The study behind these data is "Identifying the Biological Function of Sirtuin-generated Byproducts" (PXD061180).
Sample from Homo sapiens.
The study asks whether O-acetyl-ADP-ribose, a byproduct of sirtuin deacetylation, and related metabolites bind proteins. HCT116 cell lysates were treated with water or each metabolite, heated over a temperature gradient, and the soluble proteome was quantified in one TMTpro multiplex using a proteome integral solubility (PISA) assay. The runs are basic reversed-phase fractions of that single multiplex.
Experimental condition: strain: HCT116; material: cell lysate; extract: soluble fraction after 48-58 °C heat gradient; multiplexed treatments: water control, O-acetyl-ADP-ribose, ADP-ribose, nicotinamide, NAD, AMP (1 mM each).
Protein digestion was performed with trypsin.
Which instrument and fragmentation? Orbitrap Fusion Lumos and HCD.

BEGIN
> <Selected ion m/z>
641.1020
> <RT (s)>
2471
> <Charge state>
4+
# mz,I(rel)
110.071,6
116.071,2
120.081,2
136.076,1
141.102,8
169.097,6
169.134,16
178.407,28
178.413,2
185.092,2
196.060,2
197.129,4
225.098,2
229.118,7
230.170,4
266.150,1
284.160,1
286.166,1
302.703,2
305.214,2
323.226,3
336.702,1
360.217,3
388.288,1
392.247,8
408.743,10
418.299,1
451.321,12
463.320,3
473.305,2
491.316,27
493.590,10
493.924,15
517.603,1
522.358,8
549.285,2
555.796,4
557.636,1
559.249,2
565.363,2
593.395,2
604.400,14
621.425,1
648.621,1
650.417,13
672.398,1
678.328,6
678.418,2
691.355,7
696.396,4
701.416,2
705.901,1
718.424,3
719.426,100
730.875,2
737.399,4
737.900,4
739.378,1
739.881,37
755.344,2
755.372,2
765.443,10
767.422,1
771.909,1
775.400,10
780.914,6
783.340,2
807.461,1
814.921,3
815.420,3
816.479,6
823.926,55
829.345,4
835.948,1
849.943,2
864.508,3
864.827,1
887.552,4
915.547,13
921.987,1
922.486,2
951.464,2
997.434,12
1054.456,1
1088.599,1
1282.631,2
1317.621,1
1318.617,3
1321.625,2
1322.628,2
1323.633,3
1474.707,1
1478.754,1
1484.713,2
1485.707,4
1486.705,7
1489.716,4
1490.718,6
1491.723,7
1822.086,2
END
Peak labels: 451.321 -> y1 +K[TMTpro], 522.358 -> y2 +A, 593.395 -> y3 +A, 650.417 -> y4 +G, 765.443 -> y5 +D, 864.508 -> y6 +V, 1088.599 -> y8 +SH, 1282.631 -> y10 +GD[Cation:Na], 691.355 -> y11²⁺ +V, 1478.754 -> y12 +P, 739.881 -> y12²⁺, 493.590 -> y12³⁺, 775.400 -> y13²⁺ +A, 823.926 -> y14²⁺ +P, 921.987 -> y16²⁺ +PV, 392.247 -> b1 +[TMTpro]-S, 491.316 -> b2 +V, 604.400 -> b3 +I, 719.426 -> b4 +D, 816.479 -> b5 +P, 915.547 -> b6 +V, 730.875 -> y12-H2O²⁺, 814.921 -> y14-H2O²⁺, 815.420 -> y14-NH3²⁺, 473.305 -> b2-H2O, 701.416 -> b4-H2O, 463.320 -> a2, 887.552 -> a6, 141.102 -> PA-CO internal, 169.097 -> PA internal, 169.134 -> PV-CO internal, 197.129 -> PV internal, 225.098 -> SH internal, 229.118 -> ID internal, 266.150 -> PAP internal, 559.249 -> PAPVGD[Cation:Na] internal, 110.071 -> H immonium, 305.214 -> tag ion, 493.924 -> y12³⁺ isotope, 922.486 -> y16²⁺ isotope
Plausible peptides:
* [TMTpro]-SVIDPVPAPVGDSHVDGAAK[TMTpro] and a sodium ion in place of a proton (+21.982 Da), position not fixed by the fragments (prob. 90%)
Protein: Serine/threonine-protein kinase PAK 2 (PAK2, Q13177)
Residues: 197-216
Organism: Homo sapiens
Precursor neutral mass: 2560.379 Da